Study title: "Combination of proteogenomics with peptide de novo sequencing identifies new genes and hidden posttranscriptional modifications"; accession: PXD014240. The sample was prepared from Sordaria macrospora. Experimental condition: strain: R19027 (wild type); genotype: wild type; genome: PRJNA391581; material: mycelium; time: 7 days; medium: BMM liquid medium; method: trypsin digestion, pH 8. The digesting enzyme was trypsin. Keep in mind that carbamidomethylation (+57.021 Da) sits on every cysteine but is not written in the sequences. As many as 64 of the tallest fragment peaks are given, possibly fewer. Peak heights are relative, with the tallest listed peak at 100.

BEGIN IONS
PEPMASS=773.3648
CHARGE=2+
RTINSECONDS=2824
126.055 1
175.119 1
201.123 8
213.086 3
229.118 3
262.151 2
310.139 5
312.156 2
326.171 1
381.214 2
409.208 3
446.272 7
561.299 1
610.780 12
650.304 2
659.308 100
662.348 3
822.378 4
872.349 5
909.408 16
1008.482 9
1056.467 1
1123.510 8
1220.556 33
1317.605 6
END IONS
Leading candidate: DLPPDVSCTDAISR (almost certain, 99%)
Modifications: only the fixed ones | Precursor mass error: +0.6 ppm | Share of listed intensity explained: 96% | Bonds covered: 11 of 13 | Protein: RRM domain-containing protein (SMACR_04589, A0A8S9A271) | Location: 135-148 | Precursor neutral mass: 1544.715 Da | Residues whose order the peaks leave open: D1-L2, A11-I12
Marked peaks: y12++ = 659.308, y11 = 1220.556, y8 = 909.408, y11++ = 610.780, y9 = 1008.482, y10 = 1123.510, a2 = 201.123, y4 = 446.272, y12 = 1317.605, int. PPD = 310.139, y7 = 822.378, b2 = 229.118, int. PD = 213.086, int. PPDV = 409.208, y6 = 662.348, y12-H2O++ = 650.304, int. PDV = 312.156, y2 = 262.151, y1 = 175.119, b3 = 326.171, y5 = 561.299